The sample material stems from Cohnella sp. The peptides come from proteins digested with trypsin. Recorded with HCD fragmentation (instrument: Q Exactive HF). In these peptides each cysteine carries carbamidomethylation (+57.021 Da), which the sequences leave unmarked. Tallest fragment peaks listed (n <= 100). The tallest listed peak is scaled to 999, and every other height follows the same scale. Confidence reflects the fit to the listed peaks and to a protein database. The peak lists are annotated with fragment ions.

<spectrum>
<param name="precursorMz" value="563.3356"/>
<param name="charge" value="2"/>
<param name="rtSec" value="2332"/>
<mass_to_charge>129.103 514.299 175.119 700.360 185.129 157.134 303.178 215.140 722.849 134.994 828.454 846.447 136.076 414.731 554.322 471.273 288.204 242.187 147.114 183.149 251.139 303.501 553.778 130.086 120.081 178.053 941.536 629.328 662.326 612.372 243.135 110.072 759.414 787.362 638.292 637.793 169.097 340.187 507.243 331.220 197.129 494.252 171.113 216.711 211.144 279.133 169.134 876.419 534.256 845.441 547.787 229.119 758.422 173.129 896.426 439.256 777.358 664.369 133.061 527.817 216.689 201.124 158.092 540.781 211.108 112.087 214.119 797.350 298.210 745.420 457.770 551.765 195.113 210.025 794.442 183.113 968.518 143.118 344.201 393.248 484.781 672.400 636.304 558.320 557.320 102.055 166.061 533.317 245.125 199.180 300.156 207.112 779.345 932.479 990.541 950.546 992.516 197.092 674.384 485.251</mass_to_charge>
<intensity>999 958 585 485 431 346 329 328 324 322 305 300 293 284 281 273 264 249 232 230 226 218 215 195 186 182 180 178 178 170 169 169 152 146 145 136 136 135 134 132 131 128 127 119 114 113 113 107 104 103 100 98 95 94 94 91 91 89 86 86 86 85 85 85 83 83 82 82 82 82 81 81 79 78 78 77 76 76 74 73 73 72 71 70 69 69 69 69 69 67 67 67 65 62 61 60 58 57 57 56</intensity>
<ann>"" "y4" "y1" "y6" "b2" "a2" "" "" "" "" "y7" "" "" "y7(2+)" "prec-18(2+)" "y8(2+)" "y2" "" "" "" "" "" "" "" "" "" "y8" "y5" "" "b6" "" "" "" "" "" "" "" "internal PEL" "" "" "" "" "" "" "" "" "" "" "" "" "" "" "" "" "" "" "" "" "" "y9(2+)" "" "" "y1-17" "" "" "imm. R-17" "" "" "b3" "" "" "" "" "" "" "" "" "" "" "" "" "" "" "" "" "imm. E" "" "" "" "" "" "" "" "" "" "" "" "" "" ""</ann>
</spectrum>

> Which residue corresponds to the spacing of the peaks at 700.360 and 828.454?
Peak-to-peak difference 128.094; matches lysine (K), residue mass 128.095.

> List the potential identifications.
ALLKADPELR
Confidence: very high, 99%

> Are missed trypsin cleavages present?
missed=1; after K4.

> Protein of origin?
Small ribosomal subunit protein uS9 (rpsI, A0A3D9HUF6, Cohnella phaseoli), residues 86 to 95; it is shared, with other genes numbering 1.